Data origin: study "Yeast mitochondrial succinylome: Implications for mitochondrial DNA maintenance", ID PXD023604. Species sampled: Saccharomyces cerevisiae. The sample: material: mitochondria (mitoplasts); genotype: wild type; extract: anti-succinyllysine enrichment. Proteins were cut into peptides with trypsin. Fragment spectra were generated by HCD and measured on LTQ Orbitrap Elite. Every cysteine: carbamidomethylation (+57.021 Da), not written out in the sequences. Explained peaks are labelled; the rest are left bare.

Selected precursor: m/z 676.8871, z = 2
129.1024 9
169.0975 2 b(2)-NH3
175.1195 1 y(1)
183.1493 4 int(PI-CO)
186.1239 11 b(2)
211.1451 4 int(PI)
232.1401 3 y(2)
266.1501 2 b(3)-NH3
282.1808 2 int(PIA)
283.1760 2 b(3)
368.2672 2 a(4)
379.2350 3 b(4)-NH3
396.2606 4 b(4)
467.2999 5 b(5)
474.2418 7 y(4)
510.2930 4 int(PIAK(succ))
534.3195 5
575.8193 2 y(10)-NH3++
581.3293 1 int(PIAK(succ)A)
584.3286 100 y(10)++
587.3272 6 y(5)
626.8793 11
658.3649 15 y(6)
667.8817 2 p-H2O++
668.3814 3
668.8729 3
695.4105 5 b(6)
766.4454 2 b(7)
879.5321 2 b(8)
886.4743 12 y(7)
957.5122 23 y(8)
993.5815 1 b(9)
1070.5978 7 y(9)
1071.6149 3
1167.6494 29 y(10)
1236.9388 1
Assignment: GKPIAK(succ)AINQGR
Assignment confidence: 90%
Mods: succinylation on K6 | Chemical formula: C58H101N19O18 | Precursor error: +1.8 ppm | Explained intensity: 88% | Bond coverage: 10 of 11 | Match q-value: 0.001 | From protein: Acetyl-CoA hydrolase (ACH1, P32316) | Location: 99-110 | Protein's organism: Saccharomyces cerevisiae | Precursor neutral mass: 1351.760 Da